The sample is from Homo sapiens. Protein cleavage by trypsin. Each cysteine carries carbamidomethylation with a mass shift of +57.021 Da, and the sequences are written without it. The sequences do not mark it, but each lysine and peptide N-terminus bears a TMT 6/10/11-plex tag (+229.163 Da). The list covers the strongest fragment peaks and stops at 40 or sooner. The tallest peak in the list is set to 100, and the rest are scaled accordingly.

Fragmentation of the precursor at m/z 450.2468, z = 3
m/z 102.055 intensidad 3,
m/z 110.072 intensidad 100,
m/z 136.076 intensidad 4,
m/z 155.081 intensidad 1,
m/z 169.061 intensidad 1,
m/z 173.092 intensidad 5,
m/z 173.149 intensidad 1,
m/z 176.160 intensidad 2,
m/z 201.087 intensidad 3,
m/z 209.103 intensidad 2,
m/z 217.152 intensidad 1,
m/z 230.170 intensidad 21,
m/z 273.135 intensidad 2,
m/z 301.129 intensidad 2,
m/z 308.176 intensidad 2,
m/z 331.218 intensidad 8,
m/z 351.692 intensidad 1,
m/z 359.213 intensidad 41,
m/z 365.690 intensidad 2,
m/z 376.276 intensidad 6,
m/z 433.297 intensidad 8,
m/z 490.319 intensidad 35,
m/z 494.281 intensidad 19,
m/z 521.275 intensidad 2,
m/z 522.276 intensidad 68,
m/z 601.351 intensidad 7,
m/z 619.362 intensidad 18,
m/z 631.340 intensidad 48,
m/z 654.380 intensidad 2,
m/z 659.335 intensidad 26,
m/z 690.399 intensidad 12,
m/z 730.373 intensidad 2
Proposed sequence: EYHAEGGK, probability 0.99
Modifications: only the fixed ones
Calculated monoisotopic mass: 1347.7189 Da
Error: -0.2 ppm
Explained intensity: 97%
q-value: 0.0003
Organism: Homo sapiens
Order not shown by the fragments: none
Peak annotations:
m/z 102.055 intensidad 3 "Imm-E",
m/z 110.072 intensidad 100 "Imm-H",
m/z 136.076 intensidad 4 "Imm-Y",
m/z 155.081 intensidad 1 "?",
m/z 169.061 intensidad 1 "?",
m/z 173.092 intensidad 5 "int AE-28",
m/z 173.149 intensidad 1 "?",
m/z 176.160 intensidad 2 "?",
m/z 201.087 intensidad 3 "int AE",
m/z 209.103 intensidad 2 "int HA",
m/z 217.152 intensidad 1 "y(2)^2",
m/z 230.170 intensidad 21 "whole tag",
m/z 273.135 intensidad 2 "int YH-28",
m/z 301.129 intensidad 2 "int YH",
m/z 308.176 intensidad 2 "?",
m/z 331.218 intensidad 8 "a(1)",
m/z 351.692 intensidad 1 "?",
m/z 359.213 intensidad 41 "b(1)",
m/z 365.690 intensidad 2 "b(4)^2",
m/z 376.276 intensidad 6 "y(1)",
m/z 433.297 intensidad 8 "y(2)",
m/z 490.319 intensidad 35 "y(3)",
m/z 494.281 intensidad 19 "a(2)",
m/z 521.275 intensidad 2 "?",
m/z 522.276 intensidad 68 "b(2)",
m/z 601.351 intensidad 7 "y(4)-18",
m/z 619.362 intensidad 18 "y(4)",
m/z 631.340 intensidad 48 "a(3)",
m/z 654.380 intensidad 2 "?",
m/z 659.335 intensidad 26 "b(3)",
m/z 690.399 intensidad 12 "y(5)",
m/z 730.373 intensidad 2 "b(4)"